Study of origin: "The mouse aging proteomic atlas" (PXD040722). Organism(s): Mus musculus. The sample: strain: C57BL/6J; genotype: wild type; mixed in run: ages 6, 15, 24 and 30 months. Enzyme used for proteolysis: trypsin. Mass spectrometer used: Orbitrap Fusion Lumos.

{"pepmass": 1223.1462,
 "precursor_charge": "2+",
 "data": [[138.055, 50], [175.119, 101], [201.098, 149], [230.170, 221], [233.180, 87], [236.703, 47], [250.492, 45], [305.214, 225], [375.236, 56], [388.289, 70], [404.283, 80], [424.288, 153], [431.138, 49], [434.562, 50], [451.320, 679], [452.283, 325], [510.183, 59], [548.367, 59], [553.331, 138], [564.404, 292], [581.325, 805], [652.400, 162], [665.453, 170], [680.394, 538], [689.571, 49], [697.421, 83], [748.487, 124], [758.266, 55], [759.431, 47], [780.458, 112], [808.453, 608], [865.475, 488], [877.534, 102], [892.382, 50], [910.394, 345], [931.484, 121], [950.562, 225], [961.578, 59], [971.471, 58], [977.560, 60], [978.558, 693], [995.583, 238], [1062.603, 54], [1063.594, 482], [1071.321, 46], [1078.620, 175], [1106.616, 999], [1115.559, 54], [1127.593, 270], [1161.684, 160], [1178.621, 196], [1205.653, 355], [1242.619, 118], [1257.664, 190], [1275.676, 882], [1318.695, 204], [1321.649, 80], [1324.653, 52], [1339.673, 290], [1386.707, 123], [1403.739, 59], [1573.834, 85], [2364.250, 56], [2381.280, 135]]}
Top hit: [TMTpro]-FEVQGLQPN[Deamidated]GEEM[Oxidation]TLK[TMTpro]
Est. probability: 99%
Mods: a TMTpro tag on the N-terminus, deamidation on N9, oxidation on M13 and a TMTpro tag on K16 | Theoretical neutral mass: 2444.2754 Da | Matched intensity: 73% | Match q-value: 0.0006 | From protein: Ubiquitin-like modifier-activating enzyme 1 (Uba1, Q02053) | Protein's organism: Mus musculus | Observed mass: 2444.278 Da | Order not fixed by the main ion series: G10-M13
Fragment matches:
  305.214 cleaved tag
  424.288 a(1)
  431.138 int N[Deamidated]GEE
  451.320 y(1)
  452.283 b(1)
  553.331 a(2)
  564.404 y(2)
  581.325 b(2)
  652.400 a(3)
  665.453 y(3)
  680.394 b(3)
  748.487 y(4)-CH4SO
  780.458 a(4)
  808.453 b(4)
  865.475 b(5)
  877.534 y(5)-CH4SO
  950.562 a(6)
  978.558 b(6)
  1063.594 y(7)-CH4SO
  1078.620 a(7)
  1106.616 b(7)
  1127.593 y(7)
  1178.621 y(8)-CH4SO
  1242.619 y(8)
  1275.676 y(9)-CH4SO
  1318.695 b(9)
  1339.673 y(9)
  1403.739 y(10)-CH4SO
  1573.834 y(12)-CH4SO